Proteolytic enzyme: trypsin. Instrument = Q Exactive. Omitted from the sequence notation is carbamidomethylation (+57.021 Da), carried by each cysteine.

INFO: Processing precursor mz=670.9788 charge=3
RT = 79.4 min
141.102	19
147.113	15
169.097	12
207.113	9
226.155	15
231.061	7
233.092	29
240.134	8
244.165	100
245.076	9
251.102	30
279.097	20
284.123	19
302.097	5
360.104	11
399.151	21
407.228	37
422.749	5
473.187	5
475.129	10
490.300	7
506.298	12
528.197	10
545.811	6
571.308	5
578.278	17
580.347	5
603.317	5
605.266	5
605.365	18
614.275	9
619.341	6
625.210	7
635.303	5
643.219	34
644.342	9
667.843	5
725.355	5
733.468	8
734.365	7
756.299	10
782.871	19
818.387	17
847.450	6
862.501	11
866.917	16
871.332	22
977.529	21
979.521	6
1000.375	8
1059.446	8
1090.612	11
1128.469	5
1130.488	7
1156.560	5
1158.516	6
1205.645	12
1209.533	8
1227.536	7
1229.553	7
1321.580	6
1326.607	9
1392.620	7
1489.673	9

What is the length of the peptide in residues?
Length: 17 residues.

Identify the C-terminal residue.
Lysine, written K.

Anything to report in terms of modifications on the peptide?
No, none to report.

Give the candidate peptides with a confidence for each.
YDPADDEDLDEKVVYPK - confident, 99%

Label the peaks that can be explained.
ion	m/z
y2	244.165
y3	407.228
int PADDED	643.219
a2	251.102
int DPAD	399.151
y8	977.529
b2	279.097
int DPA	284.123
int PA-CO	141.102
y13++	782.871
y5	605.365
y15+++	578.278
y14++	818.387
y15++	866.917
y2-H2O	226.155
y1	147.113
y4	506.298
int PA	169.097
y10	1205.645
y7	862.501
int DDE	360.104
y9	1090.612
int DDED	475.129
int DE	245.076
int KVVY	490.300
int DD	231.061
y9++	545.811
y7-H2O++	422.749
y11++	667.843
int DEDL	473.187
y12++	725.355
int ADD	302.097
y10++	603.317